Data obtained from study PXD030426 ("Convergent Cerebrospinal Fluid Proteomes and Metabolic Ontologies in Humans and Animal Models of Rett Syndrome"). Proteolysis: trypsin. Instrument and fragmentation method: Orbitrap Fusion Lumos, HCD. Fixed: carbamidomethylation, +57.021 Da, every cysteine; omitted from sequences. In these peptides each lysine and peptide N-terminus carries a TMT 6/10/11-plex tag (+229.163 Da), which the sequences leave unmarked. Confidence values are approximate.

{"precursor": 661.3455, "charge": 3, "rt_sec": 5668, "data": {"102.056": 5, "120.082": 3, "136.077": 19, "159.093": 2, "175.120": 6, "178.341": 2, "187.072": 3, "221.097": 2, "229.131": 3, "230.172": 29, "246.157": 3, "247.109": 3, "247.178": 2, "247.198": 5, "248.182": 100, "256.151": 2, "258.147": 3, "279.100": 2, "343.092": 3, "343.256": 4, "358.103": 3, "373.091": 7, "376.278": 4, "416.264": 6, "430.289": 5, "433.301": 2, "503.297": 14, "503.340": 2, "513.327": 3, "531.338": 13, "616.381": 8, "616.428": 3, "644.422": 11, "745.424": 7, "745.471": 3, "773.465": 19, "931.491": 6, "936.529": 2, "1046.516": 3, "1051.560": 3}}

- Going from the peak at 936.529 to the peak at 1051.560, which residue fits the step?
  The observed gap, 115.031, agrees with the residue mass of aspartate (D), 115.027.

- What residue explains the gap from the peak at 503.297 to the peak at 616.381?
  The interval measures 113.084 and matches leucine or isoleucine (L/I), residue mass 113.084.

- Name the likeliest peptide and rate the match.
  LSTLEYDGEEISGLAR (very strong)

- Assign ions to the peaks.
  230.17: tag ion, 136.08: imm Y, 773.47: b(5), 503.30: y(5), 531.34: b(3), 644.42: b(4), 616.38: y(6), 745.42: y(7), 416.26: y(4), 175.12: y(1), 931.49: y(9), 102.06: imm E, 430.29: b(2), 343.26: b(1), 1051.56: b(7), 513.33: b(3)-H2O, 229.13: y(2)-NH3, 187.07: int GE, 246.16: y(2), 616.43: a(4), 1046.52: y(10), 258.15: int ISG, 745.47: a(5), 503.34: a(3), 279.10: int YD, 936.53: b(6)

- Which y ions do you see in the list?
  y1, y2, y4, y5, y6, y7, y9 and y10.